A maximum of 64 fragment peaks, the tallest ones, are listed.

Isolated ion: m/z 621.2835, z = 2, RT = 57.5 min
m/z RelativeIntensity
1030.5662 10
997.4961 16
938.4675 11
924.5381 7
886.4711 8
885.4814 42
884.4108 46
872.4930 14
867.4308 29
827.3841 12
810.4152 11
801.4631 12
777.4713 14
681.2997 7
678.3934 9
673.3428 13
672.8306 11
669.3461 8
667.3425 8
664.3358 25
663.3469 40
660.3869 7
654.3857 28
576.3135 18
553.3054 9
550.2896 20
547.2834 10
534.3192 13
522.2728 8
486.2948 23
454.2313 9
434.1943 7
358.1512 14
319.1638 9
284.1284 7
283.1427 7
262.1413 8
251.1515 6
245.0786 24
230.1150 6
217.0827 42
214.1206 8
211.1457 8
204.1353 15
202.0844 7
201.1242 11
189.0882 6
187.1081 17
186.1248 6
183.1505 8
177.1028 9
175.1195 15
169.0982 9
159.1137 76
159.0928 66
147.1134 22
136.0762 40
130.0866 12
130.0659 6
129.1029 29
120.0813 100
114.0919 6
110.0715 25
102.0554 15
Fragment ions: y1 (175.1195); y4 (550.2896); y5 (664.3358); y6 (827.3841); y7 (884.4108); y8 (997.4961); b2 (245.0786); y7-NH3++ (434.1943); a2 (217.0827); imm. E (102.0554); imm. F (120.0813); imm. Y (136.0762)
Proposed sequence: DELGYNPFMR (99%)
Modified residues: none
Chemical formula: C55H80N14O17S
Calculated mass: 1240.5547 Da
Intensity explained: 32%
Backbone bonds with an ion: 6 of 9
Protein match: Hydroxyacylglutathione hydrolase, mitochondrial (GLO4, Q12320)
Protein positions: 243-252
Observed mass: 1240.552 Da

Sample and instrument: The sample under study is from Saccharomyces cerevisiae. The sample: material: mitochondria; method: Orbitrap Exploris 480, DDA positive mode. Digestion enzyme: trypsin.